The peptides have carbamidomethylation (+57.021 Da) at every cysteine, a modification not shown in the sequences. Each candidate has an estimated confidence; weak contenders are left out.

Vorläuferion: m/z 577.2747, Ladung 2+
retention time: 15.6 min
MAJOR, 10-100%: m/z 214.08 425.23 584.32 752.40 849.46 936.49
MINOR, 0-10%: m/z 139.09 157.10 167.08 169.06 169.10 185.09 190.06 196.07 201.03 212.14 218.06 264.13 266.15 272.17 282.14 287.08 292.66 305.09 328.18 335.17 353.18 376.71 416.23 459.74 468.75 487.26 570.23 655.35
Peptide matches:
1) GCSPPAPAGSPR - 0.99
PTMs: only the fixed ones
Formula: C47H76N16O16S
Calculated monoisotopic mass: 1152.5346 Da
Mass error: +0.2 ppm
Matched intensity: 93%
Observed mass: 1152.535 Da
Peak identities:
157.10: SP-CO internal
167.08: SP-H2O internal
169.10: PA internal
185.09: SP internal
190.06: a2
218.06: b2
264.13: SPP-H2O internal
266.15: PPA internal
272.17: y2
282.14: SPP internal
287.08: b3-H2O
292.66: y6 2+
305.09: b3
328.18: y7 2+
353.18: SPPA internal
376.71: y8 2+
416.23: y4
425.23: y9 2+
459.74: y10-H2O 2+
468.75: y10 2+
487.26: y5
570.23: b6
584.32: y6
655.35: y7
752.40: y8
849.46: y9
936.49: y10

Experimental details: Sample details: run type: standard. Fragmented using HCD. Material: synthetic peptides.